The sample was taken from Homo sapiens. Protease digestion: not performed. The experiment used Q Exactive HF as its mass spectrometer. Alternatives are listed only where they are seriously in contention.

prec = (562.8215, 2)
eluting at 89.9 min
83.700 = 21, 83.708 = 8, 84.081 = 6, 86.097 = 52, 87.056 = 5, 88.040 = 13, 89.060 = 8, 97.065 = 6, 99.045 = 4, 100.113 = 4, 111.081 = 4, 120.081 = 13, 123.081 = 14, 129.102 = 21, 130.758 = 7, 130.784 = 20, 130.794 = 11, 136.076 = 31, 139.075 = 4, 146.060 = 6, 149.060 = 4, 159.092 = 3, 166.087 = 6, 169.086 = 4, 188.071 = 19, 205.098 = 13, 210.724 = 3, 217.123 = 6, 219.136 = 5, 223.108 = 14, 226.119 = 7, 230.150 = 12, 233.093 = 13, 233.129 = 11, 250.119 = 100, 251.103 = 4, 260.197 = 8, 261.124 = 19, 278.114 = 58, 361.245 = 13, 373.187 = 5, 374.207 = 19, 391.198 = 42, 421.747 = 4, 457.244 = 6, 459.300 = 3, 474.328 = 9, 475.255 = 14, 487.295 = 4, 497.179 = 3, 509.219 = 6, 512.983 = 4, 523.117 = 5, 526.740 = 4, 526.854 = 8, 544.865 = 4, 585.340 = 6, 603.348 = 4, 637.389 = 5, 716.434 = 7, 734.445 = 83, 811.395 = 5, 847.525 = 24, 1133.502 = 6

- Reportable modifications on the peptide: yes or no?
  No, there is none to report.

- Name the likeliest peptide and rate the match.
  NYIPYLTKL
P(correct): 99%

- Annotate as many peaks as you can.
  immonium K-NH3 84.081 | immonium L/I 86.097 | a_1 87.056 | immonium Y 136.076 | internal TK 230.150 | internal PY-CO 233.129 | a_2 250.119 | y_2 260.197 | internal PY 261.124 | b_2 278.114 | y_3 361.245 | b_3-H2O 373.187 | internal YIP 374.207 | b_3 391.198 | y_4 474.328 | internal PYLT 475.255 | internal IPYL 487.295 | internal PYLTK 603.348 | y_5 637.389 | y_6-H2O 716.434 | y_6 734.445 | y_7 847.525

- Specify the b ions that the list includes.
  b2 and b3.

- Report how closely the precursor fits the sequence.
  Calculated m/z: 562.8211; error: +0.6 ppm.